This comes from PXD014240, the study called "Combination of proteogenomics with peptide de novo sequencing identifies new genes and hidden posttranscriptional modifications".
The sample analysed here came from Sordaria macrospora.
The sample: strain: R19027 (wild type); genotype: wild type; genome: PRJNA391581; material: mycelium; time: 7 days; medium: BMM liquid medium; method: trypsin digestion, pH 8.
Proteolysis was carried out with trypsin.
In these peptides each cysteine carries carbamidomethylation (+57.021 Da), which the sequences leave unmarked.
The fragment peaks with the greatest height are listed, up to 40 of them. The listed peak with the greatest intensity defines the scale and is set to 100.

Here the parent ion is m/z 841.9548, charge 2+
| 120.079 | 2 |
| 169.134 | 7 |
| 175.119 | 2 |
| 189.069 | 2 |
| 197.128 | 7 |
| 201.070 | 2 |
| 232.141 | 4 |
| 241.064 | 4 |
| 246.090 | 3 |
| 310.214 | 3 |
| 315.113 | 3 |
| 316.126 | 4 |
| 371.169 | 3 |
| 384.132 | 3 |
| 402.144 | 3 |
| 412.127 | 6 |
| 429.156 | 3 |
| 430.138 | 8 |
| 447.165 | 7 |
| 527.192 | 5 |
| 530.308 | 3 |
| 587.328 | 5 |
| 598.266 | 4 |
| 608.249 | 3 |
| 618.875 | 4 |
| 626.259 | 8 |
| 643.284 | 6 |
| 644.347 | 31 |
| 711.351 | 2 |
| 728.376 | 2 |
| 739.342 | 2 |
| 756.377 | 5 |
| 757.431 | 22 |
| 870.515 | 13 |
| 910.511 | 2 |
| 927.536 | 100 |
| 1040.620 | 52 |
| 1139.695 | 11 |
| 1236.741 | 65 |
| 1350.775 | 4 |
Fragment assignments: 175.12 y1 +R, 232.14 y2 +G, 530.31 y5 +GQL, 587.33 y6 +G, 644.35 y7 +G, 757.43 y8 +L, 870.52 y9 +L, 927.54 y10 +G, 1040.62 y11 +I, 1139.70 y12 +V, 1236.74 y13 +P, 618.88 y13²⁺, 1350.78 y14 +N, 189.07 b2 +MG, 246.09 b3 +G, 447.17 b5 +SN, 643.28 b7 +PV, 756.38 b8 +I, 910.51 y10-NH3, 315.11 b4-H2O, 429.16 b5-H2O, 430.14 b5-NH3, 527.19 b6-NH3, 626.26 b7-NH3, 739.34 b8-NH3, 728.38 a8, 169.13 int(PV-CO), 197.13 int(PV), 310.21 int(PVI), 316.13 int(GGSN)
Candidates, best first:
- MGGSNPVIGLLGGGQLGR (confidence 0.99)
Formula: C71H123N23O22S | Precursor mass error: +1.0 ppm | Share of listed intensity explained: 92% | Bonds covered: 14 of 17 | Observed mass: 1681.895 Da | Order not fixed by the main ion series: M1-G2, G14-L16